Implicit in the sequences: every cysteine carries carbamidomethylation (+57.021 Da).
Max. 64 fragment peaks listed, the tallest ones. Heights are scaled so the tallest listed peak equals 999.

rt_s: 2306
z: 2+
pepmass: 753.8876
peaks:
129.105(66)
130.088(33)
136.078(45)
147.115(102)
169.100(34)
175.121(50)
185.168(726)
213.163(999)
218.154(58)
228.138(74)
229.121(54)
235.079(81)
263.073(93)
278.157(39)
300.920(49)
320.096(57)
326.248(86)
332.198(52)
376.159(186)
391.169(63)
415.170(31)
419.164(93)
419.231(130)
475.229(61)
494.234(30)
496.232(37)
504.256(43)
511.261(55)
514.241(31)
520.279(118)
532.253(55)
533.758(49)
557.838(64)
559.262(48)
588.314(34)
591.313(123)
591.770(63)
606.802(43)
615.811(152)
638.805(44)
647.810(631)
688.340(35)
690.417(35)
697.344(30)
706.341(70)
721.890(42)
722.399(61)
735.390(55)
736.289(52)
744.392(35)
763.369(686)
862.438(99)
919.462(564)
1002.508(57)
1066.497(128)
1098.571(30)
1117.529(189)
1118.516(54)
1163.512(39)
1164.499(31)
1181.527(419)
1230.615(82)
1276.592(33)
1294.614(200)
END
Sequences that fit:
1. IVIN[Deamidated]M[Oxidation]GVGDATSNAK [high, 99%]
Mods: deamidation on N4 and oxidation on M5 | Elemental formula: C62H107N17O24S | Monoisotopic mass: 1505.7396 Da | Mass error: +14.0 ppm | Matched intensity: 84% | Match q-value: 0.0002 | From protein: Large ribosomal subunit protein uL5 (rplE, A0A1D2KUG4) | Residues: 34-48 | Protein's organism: Brochothrix thermosphacta | Residues the ladder does not order: none
Explained peaks: 213.163 b2, 185.168 a2, 763.369 y8, 647.810 y13^2, 919.462 y10, 1181.527 y12, 1294.614 y13, 1117.529 y12-CH4SO, 376.159 int(IN[Deamidated]M[Oxidation]), 615.811 y13-CH4SO^2, 419.231 y4, 1066.497 y11, 591.313 y6, 520.279 y5, 147.115 y1, 862.438 y9, 419.164 int(N[Deamidated]M[Oxidation]GV), 263.073 int(N[Deamidated]M[Oxidation]), 326.248 b3, 1230.615 y13-CH4SO, 235.079 int(N[Deamidated]M[Oxidation]-CO), 706.341 y7, 129.105 y1-H2O, 475.229 int(VIN[Deamidated]M[Oxidation]), 218.154 y2, 320.096 int(N[Deamidated]M[Oxidation]G), 229.121 int(IN[Deamidated]), 332.198 y3, 533.758 y11^2, 638.805 y13-H2O^2, 721.890 p-CH4SO^2, 1163.512 y12-H2O, 688.340 y14-H2O^2, 588.314 b5, 130.088 y1-NH3, 1276.592 y13-H2O, 1164.499 y12-NH3, 697.344 y14^2

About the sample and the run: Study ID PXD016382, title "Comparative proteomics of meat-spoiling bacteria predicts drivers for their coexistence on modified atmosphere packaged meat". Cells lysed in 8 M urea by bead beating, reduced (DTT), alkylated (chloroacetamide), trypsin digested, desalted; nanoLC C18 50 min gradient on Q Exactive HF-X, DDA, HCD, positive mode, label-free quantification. Sample conditions: material: bacterial cells; medium: meat simulation medium; time: exponential growth phase. The digest was prepared with trypsin. Fragmentation by HCD; spectra measured on Q Exactive HF-X.